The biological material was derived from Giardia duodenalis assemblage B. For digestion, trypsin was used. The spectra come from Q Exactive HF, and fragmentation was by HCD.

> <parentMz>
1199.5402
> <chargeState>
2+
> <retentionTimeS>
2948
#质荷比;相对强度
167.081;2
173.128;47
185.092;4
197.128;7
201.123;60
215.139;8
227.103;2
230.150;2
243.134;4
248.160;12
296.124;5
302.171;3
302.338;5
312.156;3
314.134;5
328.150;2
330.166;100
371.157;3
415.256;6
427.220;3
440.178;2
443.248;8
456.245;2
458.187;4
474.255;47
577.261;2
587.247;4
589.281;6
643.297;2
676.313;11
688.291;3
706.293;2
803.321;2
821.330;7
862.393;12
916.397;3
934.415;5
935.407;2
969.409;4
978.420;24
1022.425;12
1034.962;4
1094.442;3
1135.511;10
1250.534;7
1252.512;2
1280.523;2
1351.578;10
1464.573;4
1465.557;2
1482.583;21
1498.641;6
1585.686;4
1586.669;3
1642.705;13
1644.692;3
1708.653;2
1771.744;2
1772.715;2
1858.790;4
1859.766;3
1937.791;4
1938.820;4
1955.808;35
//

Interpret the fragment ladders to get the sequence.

The precursor ion (m/z 1199.5402, charge 2+) has a neutral mass of 2397.066 Da.

The y-ion series, read from the C-terminus, with a start of 19.018 (water plus a proton):
y2 248.160: +229.142 = a mass that would fit K + T
y4 474.255: +226.095 = a mass that would fit E + P
y5 589.281: +115.026 = D
y6 676.313: +87.032 = S
y7 862.393: +186.080 = W
y8 1022.425: +160.032 = C(+57.02)
y9 1135.511: +113.086 = L/I
y10 1250.534: +115.023 = D
y11 1351.578: +101.044 = T
y12 1498.641: +147.063 = F
y13 1585.686: +87.045 = S
y14 1642.705: +57.019 = G
y15 1771.744: +129.039 = E
y16 1858.790: +87.046 = S
Intact peptide (MH+) less the final y ion: 539.28 = a stretch that the mass alone does not identify

Reading from the N-terminal end, the b series starts at a proton (1.007):
b2 201.123: +200.116 = a mass that would fit L/I + S, or T + V
b3 330.166: +129.043 = E
b4 443.248: +113.082 = L/I

Joining the ladders at b 443.248 and y 1858.790: 97.04 = P

What the steps support is [gap 200.116]ELPSEGSFTDLC[+57.0215]WSD[gap 226.095][gap 229.142]; they leave the rest open. Mass does not tell L from I, so L stands for either.

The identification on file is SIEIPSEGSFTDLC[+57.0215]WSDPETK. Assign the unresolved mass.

Gap 200.116 -> SI (200.116)
Gap 226.095 -> PE (226.095)
Gap 229.142 -> TK (229.143)
Whole peptide: calculated 2397.068 Da, measured 2397.066.

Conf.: 99%
Peak assignments: 330.166 [b3], 201.123 [b2], 173.128 [a2], 474.255 [y4], 978.420 [y17(2+)], 1642.705 [y14], 248.160 [y2], 1022.425 [y8], 862.393 [y7], 676.313 [y6], 1135.511 [y9], 1351.578 [y11], 443.248 [b4], 215.139 [internal IE-CO], 1250.534 [y10], 1498.641 [y12], 415.256 [a4], 589.281 [y5], 296.124 [internal PSE-H2O], 314.134 [internal PSE], 1034.962 [y18(2+)], 1858.790 [y16], 1585.686 [y13], 185.092 [internal PS], 243.134 [internal IE], 969.409 [y17-H2O(2+)], 1938.820 [y17-NH3], 458.187 [internal PSEGS], 371.157 [internal PSEG], 427.220 [internal EIPS], 312.156 [b3-H2O], 302.171 [a3], 456.245 [y4-H2O], 167.081 [internal PS-H2O], 328.150 [internal PET], 230.150 [y2-H2O], 1771.744 [y15], 227.103 [internal PE]